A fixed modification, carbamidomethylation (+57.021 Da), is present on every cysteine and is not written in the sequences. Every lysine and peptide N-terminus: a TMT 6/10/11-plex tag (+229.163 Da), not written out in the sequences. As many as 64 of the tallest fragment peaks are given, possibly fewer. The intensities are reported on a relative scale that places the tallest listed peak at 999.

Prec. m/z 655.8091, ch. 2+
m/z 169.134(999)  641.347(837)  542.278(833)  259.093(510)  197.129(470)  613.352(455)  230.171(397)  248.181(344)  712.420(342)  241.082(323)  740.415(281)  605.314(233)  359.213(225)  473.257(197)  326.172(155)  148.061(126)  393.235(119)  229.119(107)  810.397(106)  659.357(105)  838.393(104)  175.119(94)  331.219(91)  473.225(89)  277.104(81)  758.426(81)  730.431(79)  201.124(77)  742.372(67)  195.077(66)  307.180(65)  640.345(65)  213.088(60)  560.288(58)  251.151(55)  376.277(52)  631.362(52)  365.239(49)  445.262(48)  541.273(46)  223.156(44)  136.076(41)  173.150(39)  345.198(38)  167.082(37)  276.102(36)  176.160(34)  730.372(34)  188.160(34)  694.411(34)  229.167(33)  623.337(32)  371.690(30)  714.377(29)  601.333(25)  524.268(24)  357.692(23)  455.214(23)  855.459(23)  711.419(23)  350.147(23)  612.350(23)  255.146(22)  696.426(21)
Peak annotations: 148.061 [y1], 230.171 [whole tag], 259.093 [y2-H2O], 277.104 [y2], 326.172 [internal PVE], 331.219 [a1], 359.213 [b1], 445.262 [a2], 455.214 [y4-H2O], 473.225 [y4], 473.257 [b2], 542.278 [b3-H3PO4], 641.347 [b4-H3PO4], 740.415 [b5-H3PO4], 810.397 [a5], 838.393 [b5]
Proposed peptides:
- ENS[Phospho]VVPVEE, probability 99%
Formula: C50[13C]4H89N11[15N]O23P
Error: +2.3 ppm
Share of listed intensity explained: 44%
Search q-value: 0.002
Source protein: Sodium channel regulatory subunit beta-3 (Scn3b, Q8BHK2)

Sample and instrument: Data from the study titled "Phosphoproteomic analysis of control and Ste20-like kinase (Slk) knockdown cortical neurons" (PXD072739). Sample species: Mus musculus. The study asks which phosphorylation sites in mouse cortical neurons depend on the kinase SLK. Cultured neurons were transduced with control or shRNA against Slk lentivirus (5 replicates each), TMT10plex-labelled, combined, phospho-enriched and fractionated, so each run holds all conditions mixed. The sample: material: cultured cortical neurons; time: 14-15 days in vitro; medium: Basal Medium Eagle with B-27, FBS, glucose, L-glutamine; extract: phosphopeptide enrichment; mixed conditions: control vector (channels 126-128C) and Slk knockdown shRNA (channels 129N-131). Protein cleavage by trypsin. The instrument was Q Exactive, and the fragmentation method was HCD.